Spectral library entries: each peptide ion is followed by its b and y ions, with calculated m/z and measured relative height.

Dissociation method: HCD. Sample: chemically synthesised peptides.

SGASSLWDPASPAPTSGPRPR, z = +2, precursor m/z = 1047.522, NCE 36
145.061	1	b2+
175.119	4	y1+
216.098	3	b3+
272.172	5	y2+
303.130	2	b4+
390.162	2	b5+
518.288	9	y10++
561.804	7	y11++
597.323	3	y12++
645.849	100	y13++
689.325	1	b7+
804.352	4	b8+
867.480	4	y8+
1035.569	5	y10+
1122.601	2	y11+
1290.691	9	y13+

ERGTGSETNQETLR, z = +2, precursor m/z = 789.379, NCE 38
175.119	100	y1+
286.151	33	b2+
288.203	19	y2+
343.172	4	b3+
389.251	42	y3+
444.220	6	b4+
466.707	6	b9++
501.242	6	b5+
518.293	16	y4+
530.736	7	b10++
588.274	10	b6+
595.258	4	b11++
646.352	15	y5+
717.316	30	b7+
724.858	84	y13++
760.395	22	y6+
818.364	18	b8+
861.442	57	y7+
932.407	23	b9+
990.485	21	y8+
1060.465	17	b10+
1077.517	24	y9+
1134.539	44	y10+
1189.508	27	b11+
1235.586	19	y11+
1290.556	14	b12+
1292.608	68	y12+
1403.640	10	b13+

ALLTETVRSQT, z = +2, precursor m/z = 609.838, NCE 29
120.066	4	y1+
185.128	90	b2+
248.124	1	y2+
298.213	26	b3+
335.156	3	y3+
346.190	1	y6++
399.260	14	b4+
410.712	1	y7++
442.764	1	b8++
461.235	4	y8++
486.280	1	b9++
491.257	20	y4+
517.777	8	y9++
528.303	3	b5+
550.309	1	b10++
574.320	1	y10++
590.326	21	y5+
629.350	2	b6+
691.373	51	y6+
728.419	1	b7+
820.416	57	y7+
884.520	7	b8+
921.464	100	y8+
971.552	3	b9+
1034.548	40	y9+
1099.611	2	b10+
1147.632	1	y10+

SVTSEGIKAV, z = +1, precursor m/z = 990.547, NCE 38
187.108	81	b2+
288.155	47	b3+
317.218	100	y3+
561.251	36	b6+
873.468	20	b9+

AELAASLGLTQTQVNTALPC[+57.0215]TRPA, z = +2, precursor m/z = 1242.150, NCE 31
201.087	3	b2+
314.171	7	b3+
343.209	3	y3+
385.208	5	b4+
444.257	3	y4+
456.245	3	b5+
543.277	4	b6+
604.287	2	y5+
656.361	2	b7+
701.340	100	y6+
713.383	5	b8+
814.424	18	y7+
826.467	3	b9+
885.461	8	y8+
927.515	1	b10+
986.509	6	y9+
1014.531	1	y19++
1100.552	12	y10+
1156.621	1	b12+
1199.620	7	y11+
1327.679	5	y12+
1383.748	1	b14+
1428.726	7	y13+
1556.785	3	y14+
1657.833	4	y15+
1770.917	1	y16+
1827.938	3	y17+

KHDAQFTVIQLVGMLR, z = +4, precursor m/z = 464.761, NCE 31
175.119	17	y1+
288.203	4	y2+
414.704	11	b7++
464.238	29	b8++
465.284	20	y8++
476.265	100	y4+
520.780	11	b9++
575.333	40	y5+
584.809	6	b10++
641.351	3	b11++
688.417	22	y6+
828.400	11	b7+
927.468	26	b8+
1040.552	4	b9+
1168.611	4	b10+

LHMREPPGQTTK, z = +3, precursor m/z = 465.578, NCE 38
147.113	63	y1+
175.108	2	y3++
248.160	43	y2+
251.150	100	b2+
269.650	12	b4++
316.174	4	y6++
334.171	17	b5++
349.208	25	y3+
364.701	7	y7++
382.191	11	b3+
382.697	21	b6++
431.224	4	b7++
459.734	13	b8++
507.272	10	y9++
523.764	8	b9++
534.288	25	y5+
538.292	16	b4+
572.793	64	y10++
631.341	56	y6+
641.322	22	y11++
667.334	24	b5+
728.394	38	y7+
764.387	11	b6+
918.461	15	b8+
1046.520	3	b9+

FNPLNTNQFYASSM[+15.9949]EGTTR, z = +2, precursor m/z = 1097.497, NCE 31
175.119	19	y1+
262.119	100	b2+
276.167	7	y2+
359.171	25	b3+
377.214	6	y3+
434.236	39	y4+
472.255	12	b4+
563.278	16	y5+
586.298	6	b5+
710.314	7	y6+
754.328	3	y13++
797.346	22	y7+
884.378	46	y8+
955.415	50	y9+
966.941	5	y17++
1118.478	43	y10+
1265.547	37	y11+
1393.605	13	y12+
1507.648	12	y13+
1608.696	10	y14+
1722.739	7	y15+

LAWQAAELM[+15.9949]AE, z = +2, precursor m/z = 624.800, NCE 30
148.060	100	y1+
185.128	19	b2+
219.098	37	y2+
366.133	15	y3+
371.208	6	b3+
479.217	7	y4+
570.303	6	b5+
641.341	9	b6+
770.383	22	b7+
883.467	14	b8+

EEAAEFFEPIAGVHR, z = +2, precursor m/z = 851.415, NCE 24
175.119	8	y1+
259.092	11	b2+
312.178	14	y2+
330.130	20	b3+
375.224	1	y7++
401.167	16	b4+
411.246	2	y3+
439.746	1	y8++
468.268	15	y4+
513.280	1	y9++
530.209	21	b5+
539.305	14	y5+
586.814	5	y10++
651.336	6	y11++
652.389	2	y6+
677.278	18	b6+
686.854	10	y12++
722.373	18	y13++
749.442	100	y7+
786.894	2	y14++
824.346	12	b7+
878.484	48	y8+
953.389	12	b8+
1025.553	56	y9+
1163.526	1	b10+
1172.621	42	y10+
1234.563	1	b11+
1291.584	1	b12+
1301.664	19	y11+
1372.701	7	y12+
1390.652	1	b13+
1443.738	3	y13+
1527.711	2	b14+

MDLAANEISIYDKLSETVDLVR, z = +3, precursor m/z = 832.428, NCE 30
175.119	9	y1+
247.075	79	b2+
360.159	68	b3+
387.271	14	y3+
431.196	17	b4+
502.233	5	b5+
502.298	8	y4+
580.338	8	y10++
601.367	7	y5+
637.851	5	y11++
702.414	18	y6+
719.383	16	y12++
745.319	6	b7+
775.925	8	y13++
789.398	2	b14++
819.441	40	y14++
831.457	13	y7+
875.983	37	y15++
918.489	39	y8+
940.504	22	y16++
997.526	55	y17++
1031.573	23	y9+
1033.044	100	y18++
1068.563	76	y19++
1125.105	30	y20++
1159.668	10	y10+
1182.618	27	y21++
1274.695	11	y11+
1437.758	18	y12+
1550.842	3	y13+
1637.875	10	y14+

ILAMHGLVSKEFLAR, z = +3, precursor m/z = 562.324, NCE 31
175.119	5	y1+
227.175	22	b2+
246.156	3	y2+
298.213	8	b3+
359.240	4	y3+
382.227	2	y6++
425.743	4	y7++
429.253	1	b4+
475.277	2	y8++
506.309	14	y4+
531.819	1	y9++
560.330	13	y10++
566.312	2	b5+
590.331	2	b11++
623.333	3	b6+
628.859	51	y11++
635.351	19	y5+
663.866	1	b12++
694.379	22	y12++
729.898	100	y13++
736.417	5	b7+
763.446	5	y6+
786.440	39	y14++
835.486	4	b8+
850.478	16	y7+
922.518	1	b9+
949.547	10	y8+
1050.613	1	b10+
1062.631	5	y9+
1119.652	15	y10+
1256.711	2	y11+